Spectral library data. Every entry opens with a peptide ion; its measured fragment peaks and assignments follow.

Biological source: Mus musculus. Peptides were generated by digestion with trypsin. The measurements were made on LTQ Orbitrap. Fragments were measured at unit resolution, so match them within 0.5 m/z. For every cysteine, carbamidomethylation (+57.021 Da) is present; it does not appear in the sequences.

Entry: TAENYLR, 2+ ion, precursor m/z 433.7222
694.40 : 100 y5
565.43 : 20 y4
424.63 : 20 precursor-18(2+)
172.93 : 17 b2
695.49 : 14 y5+i
145.13 : 10 a2
425.33 : 6
175.01 : 6 y1
288.28 : 6 y2
416.51 : 6
451.33 : 5 y3
415.86 : 4
765.36 : 4 y6
411.73 : 4
375.93 : 3
397.84 : 3
347.68 : 3 y5(2+)
692.36 : 3 b6
675.21 : 3 b6-17
676.36 : 3
579.41 : 2 b5
302.27 : 2 b3
566.42 : 2 y4+i
677.38 : 2
562.20 : 2
383.09 : 2
399.13 : 2
426.12 : 2
415.01 : 2
418.66 : 2
402.39 : 2
398.46 : 2
534.29 : 2
502.13 : 2
674.44 : 2
422.23 : 1
427.13 : 1
561.49 : 1
506.90 : 1
301.65 : 1
563.33 : 1
389.32 : 1
423.28 : 1
414.08 : 1
417.69 : 1
403.16 : 1
491.81 : 1
Match confidence: confident

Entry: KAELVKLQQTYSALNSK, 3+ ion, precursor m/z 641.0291
897.73 : 100
825.29 : 88
623.44 : 85
897.03 : 81 y16(2+)
631.72 : 64
629.54 : 62
630.60 : 62
824.57 : 61
632.74 : 59
861.67 : 58 y15(2+)
624.43 : 50
619.81 : 37
628.67 : 32
888.41 : 31 b16(2+)
622.31 : 28
605.37 : 23
782.43 : 22 y7
618.57 : 22
621.54 : 22
797.85 : 22
605.97 : 21
852.74 : 21
597.52 : 21
826.11 : 20
610.40 : 20
541.05 : 20
883.44 : 19 y8
625.26 : 18
691.12 : 18 y12(2+)
634.10 : 17
627.04 : 17 y11(2+)
614.49 : 17
740.45 : 16 y13(2+)
626.16 : 15
767.74 : 15
609.08 : 14
797.04 : 13 y14(2+)
889.27 : 13
608.14 : 13
613.51 : 13
606.81 : 13
634.87 : 13
844.72 : 12 b15(2+)
783.35 : 12 y7+i
272.11 : 12
598.83 : 12
617.43 : 12
604.41 : 12
853.94 : 12
781.25 : 12
576.67 : 12
615.22 : 12
616.18 : 11
703.48 : 11
527.89 : 11
558.17 : 11
862.54 : 11
583.53 : 11
596.32 : 10
898.60 : 10
692.39 : 10
542.38 : 10
563.66 : 10
809.92 : 10
Match confidence: confident

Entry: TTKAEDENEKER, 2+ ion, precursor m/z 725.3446
707.45 : 100
716.60 : 64 precursor-18(2+)
708.42 : 64
706.35 : 40
709.42 : 26
690.38 : 24
660.62 : 23
691.10 : 21
804.47 : 21 y6
704.10 : 18
699.61 : 16
624.32 : 14 y10(2+)
692.04 : 14
715.33 : 13
718.85 : 13
1049.52 : 12
1119.51 : 11 y9
597.41 : 11
696.45 : 10
646.24 : 10 b6
698.43 : 10
714.04 : 10
674.28 : 9
786.41 : 9 y6-18
717.62 : 9
805.40 : 8 y6+i
683.34 : 8
578.15 : 8
1018.37 : 8 b9
692.95 : 7
624.95 : 7
657.33 : 7 y5-18
681.51 : 7
682.23 : 7
695.46 : 7
1048.53 : 7 y8
424.57 : 7
662.39 : 7
1030.07 : 7
685.57 : 7
302.23 : 7
919.69 : 7
694.64 : 6
671.48 : 6
903.27 : 6
689.31 : 6
680.54 : 6
697.24 : 6
304.26 : 6 y2
561.59 : 6
969.31 : 5
679.31 : 5
432.17 : 5 y3
638.28 : 5
632.32 : 5
1120.58 : 5 y9+i
446.19 : 5
360.33 : 5
402.48 : 5
1022.58 : 5
1257.70 : 5 b11-18
676.82 : 5
647.15 : 5 b6+i
358.30 : 5
Match confidence: confident

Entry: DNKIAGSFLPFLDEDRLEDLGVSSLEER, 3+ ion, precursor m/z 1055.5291
1348.02 : 100 y24(2+)
1348.73 : 64
1312.97 : 57
1110.39 : 44 y19(2+)
1018.21 : 40
1017.46 : 40 y27(3+)
1405.47 : 39
989.67 : 36 y9
1404.86 : 34
1312.16 : 34 y23(2+)
1349.37 : 28
1313.84 : 25
1404.18 : 19 y25(2+)
1088.67 : 18 b19(2+)
979.91 : 16
1044.08 : 16
752.12 : 15 y13(2+)
874.31 : 15 y15(2+)
1339.28 : 14
1089.49 : 13
990.78 : 13 y9+i
1284.46 : 13
1029.82 : 12
1166.72 : 11 y20(2+)
1283.62 : 11 y22(2+)
1020.24 : 10
1111.19 : 10
1240.22 : 10 y21(2+)
1045.06 : 9
1168.05 : 9
1240.90 : 9
1350.02 : 8
471.31 : 8 b4
1038.63 : 7
809.78 : 7
1011.70 : 7
1241.57 : 6
1230.67 : 6
1031.28 : 6 b18(2+)
1111.94 : 6
1022.37 : 6
1223.76 : 6
946.50 : 6 b9
1167.39 : 5
1039.68 : 5
1109.68 : 5
453.29 : 5 b4-18
1304.18 : 5
1662.63 : 5 b15
1006.05 : 5
1033.44 : 5
472.43 : 5
979.11 : 5
1042.41 : 4
753.27 : 4
1036.54 : 4
1090.25 : 4
1104.63 : 4 y10
1032.59 : 4
1040.52 : 4
1340.37 : 4
876.52 : 4 y8
1303.24 : 4 y23-18(2+)
1432.77 : 4
Match confidence: confident

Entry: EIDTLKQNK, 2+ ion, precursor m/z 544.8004
536.10 : 100 precursor-18(2+)
527.34 : 14
846.39 : 5 y7
366.46 : 4 y6(2+)
517.92 : 4
424.01 : 4 y7(2+)
381.45 : 3
534.90 : 3
526.46 : 3
423.27 : 3
731.49 : 3 y6
480.35 : 2 y8(2+)
441.32 : 2 b4-18
372.27 : 2 y3-17
847.60 : 2
499.70 : 2
215.10 : 2
528.55 : 2
533.14 : 2
942.53 : 2
536.93 : 2
481.00 : 1
525.31 : 1
630.42 : 1
389.13 : 1
914.37 : 1
522.73 : 1
673.37 : 1
371.27 : 1
175.17 : 1
500.42 : 1
828.36 : 1
509.41 : 1
416.29 : 1
511.59 : 1
516.83 : 1
Match confidence: confident